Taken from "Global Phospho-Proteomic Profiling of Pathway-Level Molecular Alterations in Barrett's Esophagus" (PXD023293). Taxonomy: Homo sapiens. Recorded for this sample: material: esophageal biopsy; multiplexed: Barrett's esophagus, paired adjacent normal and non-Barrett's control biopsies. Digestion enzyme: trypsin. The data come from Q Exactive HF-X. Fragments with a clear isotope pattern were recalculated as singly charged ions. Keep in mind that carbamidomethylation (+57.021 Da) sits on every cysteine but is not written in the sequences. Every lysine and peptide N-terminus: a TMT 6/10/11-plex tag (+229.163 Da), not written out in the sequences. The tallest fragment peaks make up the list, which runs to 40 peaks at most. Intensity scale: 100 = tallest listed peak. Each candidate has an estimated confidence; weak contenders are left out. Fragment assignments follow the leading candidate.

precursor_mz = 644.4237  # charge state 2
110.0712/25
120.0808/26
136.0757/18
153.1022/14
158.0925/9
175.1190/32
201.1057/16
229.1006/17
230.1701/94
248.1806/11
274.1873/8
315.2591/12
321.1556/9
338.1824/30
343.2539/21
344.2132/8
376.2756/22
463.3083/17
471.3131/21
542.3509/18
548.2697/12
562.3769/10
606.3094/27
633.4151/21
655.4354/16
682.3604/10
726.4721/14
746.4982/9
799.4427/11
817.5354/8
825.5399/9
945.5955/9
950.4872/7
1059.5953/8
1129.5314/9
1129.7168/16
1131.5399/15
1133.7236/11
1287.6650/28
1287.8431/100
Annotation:
376.2756 → y1+ +K
463.3083 → y2+ +S
562.3769 → y3+ +V
633.4151 → y4+ +A
746.4982 → y5+ +I
817.5354 → y6+ +A
945.5955 → y7+ +Q
343.2539 → b1+ +L
471.3131 → b2+ +Q
542.3509 → b3+ +A
655.4354 → b4+ +I
726.4721 → b5+ +A
825.5399 → b6+ +V
315.2591 → a1+
1287.8431 → p+
230.1701 → cleaved tag
Candidate sequences:
1. LQAIAVSK (0.99)
Modified residues: only the fixed ones; Molecular formula: C53[13C]8H108N12[15N]2O15; Calculated mass: 1286.8328 Da; Mass error: +0.1 ppm; Intensity explained: 52%; Cleavages seen: 7 of 7; Protein match: PGAP2-interacting protein (CWH43, Q9H720); Position in protein: 560-567; Organism: Homo sapiens; Measured neutral mass: 1286.833 Da; Residues whose order the peaks leave open: none